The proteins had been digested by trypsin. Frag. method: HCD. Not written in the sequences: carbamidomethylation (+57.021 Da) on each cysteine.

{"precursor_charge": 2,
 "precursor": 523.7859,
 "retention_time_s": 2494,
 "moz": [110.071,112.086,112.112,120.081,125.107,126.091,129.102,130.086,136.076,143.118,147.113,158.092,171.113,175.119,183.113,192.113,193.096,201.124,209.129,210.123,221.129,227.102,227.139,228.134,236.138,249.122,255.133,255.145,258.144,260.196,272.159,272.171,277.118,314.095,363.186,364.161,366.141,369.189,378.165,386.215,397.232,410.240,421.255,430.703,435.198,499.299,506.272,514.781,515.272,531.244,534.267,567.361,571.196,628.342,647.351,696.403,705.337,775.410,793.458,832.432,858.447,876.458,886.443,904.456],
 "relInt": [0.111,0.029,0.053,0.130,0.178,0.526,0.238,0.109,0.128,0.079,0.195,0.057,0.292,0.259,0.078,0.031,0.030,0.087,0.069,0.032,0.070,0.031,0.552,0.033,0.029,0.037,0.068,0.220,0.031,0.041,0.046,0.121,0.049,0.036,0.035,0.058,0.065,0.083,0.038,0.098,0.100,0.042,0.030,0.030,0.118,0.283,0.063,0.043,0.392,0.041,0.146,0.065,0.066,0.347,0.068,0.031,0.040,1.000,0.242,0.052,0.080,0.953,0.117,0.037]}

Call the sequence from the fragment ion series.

Precursor (2+) at m/z 523.7859: neutral mass 1045.557 Da.

From the C-terminus, the y series, with water plus one proton (19.018) as its origin:
y1 175.119: +156.101 = R
y2 272.171: +97.052 = P
y3 386.215: +114.044 = N
y4 499.299: +113.084 = L/I
y5 628.342: +129.043 = E
y7 876.458: +248.116 = tentatively F + T, order unknown
Delta mass, final y ion to intact peptide (MH+): 170.11 = tentatively A + V, or G + L/I, order unknown

b ions, from the N-terminus, starting at a proton (1.007):
b ion 171.113: +170.106 = tentatively A + V, or G + L/I, order unknown
b ion 272.159: +101.046 = T

Given the precursor mass, the b ion at 272.159 and the y ion at 628.342 break bonds that are 147.07 apart: F

From these steps alone: [gap 170.106]TFELNPR. Leu and Ile weigh the same, so both are written L.

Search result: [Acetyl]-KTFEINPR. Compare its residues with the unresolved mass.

The gap of 170.106 is [Acetyl]-K, calculated 170.106.
Its calculated mass is 1045.556 Da, and the precursor gives 1045.557.

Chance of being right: 99%
Assignments: 112.086 -> R-NH3 immonium; 120.081 -> F immonium; 143.118 -> a_1; 158.092 -> y_1-NH3; 171.113 -> b_1; 175.119 -> y_1; 221.129 -> int. TF-CO; 228.134 -> int. IN; 249.122 -> int. TF; 255.133 -> b_2-NH3; 255.145 -> y_2-NH3; 272.159 -> b_2; 272.171 -> y_2; 277.118 -> int. FE; 369.189 -> y_3-NH3; 378.165 -> int. TFE; 386.215 -> y_3; 499.299 -> y_4; 514.781 -> precursor-H2O²⁺; 515.272 -> precursor-NH3²⁺; 531.244 -> b_4-NH3; 628.342 -> y_5; 858.447 -> y_7-H2O; 876.458 -> y_7